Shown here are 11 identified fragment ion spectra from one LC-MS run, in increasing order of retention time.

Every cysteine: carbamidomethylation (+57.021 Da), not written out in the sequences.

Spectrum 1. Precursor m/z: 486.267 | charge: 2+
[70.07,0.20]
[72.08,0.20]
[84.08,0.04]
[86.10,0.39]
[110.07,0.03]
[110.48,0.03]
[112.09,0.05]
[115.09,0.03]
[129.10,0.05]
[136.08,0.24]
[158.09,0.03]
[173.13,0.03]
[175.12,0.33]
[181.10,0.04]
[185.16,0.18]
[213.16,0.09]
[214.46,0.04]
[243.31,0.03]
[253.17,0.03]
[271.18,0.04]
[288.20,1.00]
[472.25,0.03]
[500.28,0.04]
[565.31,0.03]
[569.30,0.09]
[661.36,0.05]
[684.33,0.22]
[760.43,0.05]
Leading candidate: DSLRPDLR
Probability correct: 98%
What each peak is: imm(P) = 70.07, imm(L/I) = 86.10, imm(R-NH3) = 112.09, y1-NH3 = 158.09, y1 = 175.12, y2-NH3 = 271.18, y2 = 288.20, b4 = 472.25, y4 = 500.28, b5 = 569.30, b6 = 684.33

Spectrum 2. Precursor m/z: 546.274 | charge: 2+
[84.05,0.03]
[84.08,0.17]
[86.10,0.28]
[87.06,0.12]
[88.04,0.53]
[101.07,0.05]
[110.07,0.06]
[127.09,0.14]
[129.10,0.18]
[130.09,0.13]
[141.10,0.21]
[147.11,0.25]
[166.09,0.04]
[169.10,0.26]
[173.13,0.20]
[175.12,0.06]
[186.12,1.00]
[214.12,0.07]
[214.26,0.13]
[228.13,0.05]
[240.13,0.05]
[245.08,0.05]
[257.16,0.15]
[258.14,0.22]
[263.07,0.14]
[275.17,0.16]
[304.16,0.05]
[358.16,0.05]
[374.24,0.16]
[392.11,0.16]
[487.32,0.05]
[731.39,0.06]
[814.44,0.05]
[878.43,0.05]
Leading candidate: NVM(ox)DEIVQK
Probability correct: 99%
What each peak is: imm(E-H2O) = 84.05, imm(K-NH3) = 84.08, imm(L/I) = 86.10, a1 = 87.06, imm(D) = 88.04, imm(Q) = 101.07, y1-H2O = 129.10, y1-NH3 = 130.09, y1 = 147.11, a2 = 186.12, b2 = 214.12, int(VQ) = 228.13, int(DE) = 245.08, y2-H2O = 257.16, y2-NH3 = 258.14, int(M(ox)D) = 263.07, y2 = 275.17, int(DEI) = 358.16, y3 = 374.24, int(M(ox)DE) = 392.11, y4 = 487.32, y6 = 731.39, y7-CH4SO = 814.44, y7 = 878.43

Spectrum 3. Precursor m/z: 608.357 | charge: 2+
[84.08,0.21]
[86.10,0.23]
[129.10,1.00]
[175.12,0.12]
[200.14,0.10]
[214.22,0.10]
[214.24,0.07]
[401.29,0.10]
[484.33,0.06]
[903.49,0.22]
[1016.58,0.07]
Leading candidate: AKLTNTADLIR
Probability correct: 90%
What each peak is: imm(K-NH3) = 84.08, imm(L/I) = 86.10, y1 = 175.12, b2 = 200.14, y3 = 401.29, y8 = 903.49, y9 = 1016.58

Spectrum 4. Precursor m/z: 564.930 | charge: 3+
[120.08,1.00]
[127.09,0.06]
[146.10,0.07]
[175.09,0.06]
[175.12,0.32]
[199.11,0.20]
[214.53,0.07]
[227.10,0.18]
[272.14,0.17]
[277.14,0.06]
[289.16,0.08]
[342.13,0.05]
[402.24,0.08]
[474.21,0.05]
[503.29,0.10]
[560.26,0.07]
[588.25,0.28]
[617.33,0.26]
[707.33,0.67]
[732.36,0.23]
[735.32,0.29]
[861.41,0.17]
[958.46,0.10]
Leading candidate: AMRDNFPEDNTINR
Probability correct: 99%
What each peak is: imm(F) = 120.08, a2 = 175.09, y1 = 175.12, int(PE-CO) = 199.11, int(PE) = 227.10, y2-NH3 = 272.14, y2 = 289.16, b4 = 474.21, y4 = 503.29, a5 = 560.26, b5 = 588.25, y5 = 617.33, a6 = 707.33, y6 = 732.36, b6 = 735.32, y7 = 861.41, y8 = 958.46

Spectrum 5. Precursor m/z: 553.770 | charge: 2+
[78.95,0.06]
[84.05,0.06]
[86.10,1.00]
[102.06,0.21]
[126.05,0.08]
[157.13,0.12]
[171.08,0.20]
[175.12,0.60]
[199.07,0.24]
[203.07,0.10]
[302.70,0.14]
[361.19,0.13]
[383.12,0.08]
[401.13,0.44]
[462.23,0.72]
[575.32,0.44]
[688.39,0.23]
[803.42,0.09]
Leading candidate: ESSDLLTADR
Probability correct: 99%
What each peak is: imm(E-H2O) = 84.05, imm(L/I) = 86.10, a1 = 102.06, y1 = 175.12, b2-H2O = 199.07, int(SD) = 203.07, y3 = 361.19, b4-H2O = 401.13, y4 = 462.23, y5 = 575.32, y6 = 688.39, y7 = 803.42

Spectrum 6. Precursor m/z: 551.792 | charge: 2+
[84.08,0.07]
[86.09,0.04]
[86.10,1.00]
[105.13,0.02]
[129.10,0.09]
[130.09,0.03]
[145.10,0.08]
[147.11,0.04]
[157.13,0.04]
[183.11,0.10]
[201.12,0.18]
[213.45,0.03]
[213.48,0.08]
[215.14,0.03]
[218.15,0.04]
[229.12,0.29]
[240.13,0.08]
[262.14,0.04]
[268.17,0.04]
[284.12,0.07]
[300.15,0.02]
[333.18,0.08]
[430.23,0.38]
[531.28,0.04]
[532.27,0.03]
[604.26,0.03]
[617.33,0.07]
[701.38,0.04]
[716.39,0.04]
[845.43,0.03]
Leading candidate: GSIEVNGIDAK
Probability correct: 95%
What each peak is: imm(K-NH3) = 84.08, imm(L/I) = 86.10, y1-H2O = 129.10, y1-NH3 = 130.09, y1 = 147.11, y2-NH3 = 201.12, y2 = 218.15, int(EV) = 229.12, b3-H2O = 240.13, int(IDA) = 300.15, y3 = 333.18, y6 = 617.33, y7 = 716.39, y8 = 845.43

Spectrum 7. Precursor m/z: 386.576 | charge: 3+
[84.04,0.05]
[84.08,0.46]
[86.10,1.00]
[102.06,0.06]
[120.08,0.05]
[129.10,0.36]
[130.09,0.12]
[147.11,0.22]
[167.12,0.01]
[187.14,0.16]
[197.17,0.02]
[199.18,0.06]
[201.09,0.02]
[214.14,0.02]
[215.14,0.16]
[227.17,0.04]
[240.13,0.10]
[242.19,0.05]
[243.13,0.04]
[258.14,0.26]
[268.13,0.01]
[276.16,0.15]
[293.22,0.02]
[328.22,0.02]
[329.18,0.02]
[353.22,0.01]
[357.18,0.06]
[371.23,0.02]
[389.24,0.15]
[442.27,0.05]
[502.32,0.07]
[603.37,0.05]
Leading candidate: LKEAITLIEK
Probability correct: 99%
What each peak is: imm(E-H2O) = 84.04, imm(K-NH3) = 84.08, imm(L/I) = 86.10, imm(E) = 102.06, y1-H2O = 129.10, y1-NH3 = 130.09, y1 = 147.11, int(IT-CO) = 187.14, int(LI-CO) = 199.18, int(EA) = 201.09, int(IT) = 215.14, int(LI) = 227.17, b2 = 242.19, int(IE) = 243.13, y2-H2O = 258.14, y2 = 276.16, int(ITL) = 328.22, int(KEA) = 329.18, b3-H2O = 353.22, b3 = 371.23, y3 = 389.24, b4 = 442.27, y4 = 502.32, y5 = 603.37

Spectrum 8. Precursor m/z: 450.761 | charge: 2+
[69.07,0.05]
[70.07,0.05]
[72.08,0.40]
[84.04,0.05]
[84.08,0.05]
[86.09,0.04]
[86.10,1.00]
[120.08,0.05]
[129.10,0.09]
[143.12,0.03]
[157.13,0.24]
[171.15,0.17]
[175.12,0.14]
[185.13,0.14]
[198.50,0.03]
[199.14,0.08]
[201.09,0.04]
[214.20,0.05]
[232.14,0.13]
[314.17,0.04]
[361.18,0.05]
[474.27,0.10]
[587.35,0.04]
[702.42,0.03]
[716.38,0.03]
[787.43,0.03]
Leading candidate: IAELLEGR
Probability correct: 99%
What each peak is: imm(E-H2O) = 84.04, imm(L/I) = 86.10, a2 = 157.13, y1 = 175.12, b2 = 185.13, int(AE) = 201.09, y2 = 232.14, b3 = 314.17, y3 = 361.18, y4 = 474.27, y5 = 587.35, y6 = 716.38, y7 = 787.43

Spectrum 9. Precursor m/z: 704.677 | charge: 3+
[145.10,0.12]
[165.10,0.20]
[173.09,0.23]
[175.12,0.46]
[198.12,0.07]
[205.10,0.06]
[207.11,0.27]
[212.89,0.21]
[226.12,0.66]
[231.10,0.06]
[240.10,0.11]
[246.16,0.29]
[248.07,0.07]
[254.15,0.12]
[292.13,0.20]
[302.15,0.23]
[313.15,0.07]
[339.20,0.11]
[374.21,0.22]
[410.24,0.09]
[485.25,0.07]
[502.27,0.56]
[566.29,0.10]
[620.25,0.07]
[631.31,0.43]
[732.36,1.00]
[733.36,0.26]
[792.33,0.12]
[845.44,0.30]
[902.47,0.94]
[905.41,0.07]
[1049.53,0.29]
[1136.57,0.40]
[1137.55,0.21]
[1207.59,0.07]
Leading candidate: ATFCSPQIASFGLTEQQAR
Probability correct: 99%
What each peak is: a2 = 145.10, b2 = 173.09, y1 = 175.12, int(PQ-CO) = 198.12, int(PQ) = 226.12, int(TE) = 231.10, y2 = 246.16, int(CS) = 248.07, int(SFG) = 292.13, b3-H2O = 302.15, int(SPQ) = 313.15, int(PQI) = 339.20, y3 = 374.21, int(PQIA) = 410.24, y4-NH3 = 485.25, y4 = 502.27, y5 = 631.31, y6 = 732.36, b7 = 792.33, y7 = 845.44, y8 = 902.47, b8 = 905.41, y9 = 1049.53, y10 = 1136.57, y11 = 1207.59

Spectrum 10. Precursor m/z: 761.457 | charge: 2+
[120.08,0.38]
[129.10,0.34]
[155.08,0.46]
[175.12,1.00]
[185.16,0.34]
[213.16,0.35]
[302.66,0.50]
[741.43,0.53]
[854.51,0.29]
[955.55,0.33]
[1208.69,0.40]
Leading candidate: IVTPGVTLGLPVEAR
Probability correct: 90%
What each peak is: int(PG) = 155.08, y1 = 175.12, a2 = 185.16, b2 = 213.16, y7 = 741.43, y8 = 854.51, y9 = 955.55, y12 = 1208.69

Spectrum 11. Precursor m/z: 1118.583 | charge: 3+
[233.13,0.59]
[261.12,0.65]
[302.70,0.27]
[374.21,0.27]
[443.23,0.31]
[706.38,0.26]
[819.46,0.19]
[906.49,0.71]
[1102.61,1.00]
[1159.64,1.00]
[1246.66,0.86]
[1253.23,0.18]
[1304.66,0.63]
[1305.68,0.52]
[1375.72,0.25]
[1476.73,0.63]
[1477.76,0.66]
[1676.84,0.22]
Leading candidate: KELSSSASTSVNLPYLSLTESGPVSLSETITR
Probability correct: 90%
What each peak is: int(PY-CO) = 233.13, int(PY) = 261.12, int(LPY) = 374.21, y6 = 706.38, y7 = 819.46, y8 = 906.49, y10 = 1102.61, y11 = 1159.64, y12 = 1246.66, b13 = 1304.66, y13 = 1375.72, y14 = 1476.73, y16 = 1676.84

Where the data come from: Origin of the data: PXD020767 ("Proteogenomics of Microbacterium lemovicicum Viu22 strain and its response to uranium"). The sample was obtained from Microbacterium sp. LEw-1055. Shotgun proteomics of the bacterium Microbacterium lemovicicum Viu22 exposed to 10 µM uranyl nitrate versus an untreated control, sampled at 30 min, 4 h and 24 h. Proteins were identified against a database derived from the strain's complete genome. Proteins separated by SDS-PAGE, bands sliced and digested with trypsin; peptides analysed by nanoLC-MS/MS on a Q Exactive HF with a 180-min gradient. The enzyme used for digestion was trypsin. The mass spectrometer used for acquisition was Q Exactive HF.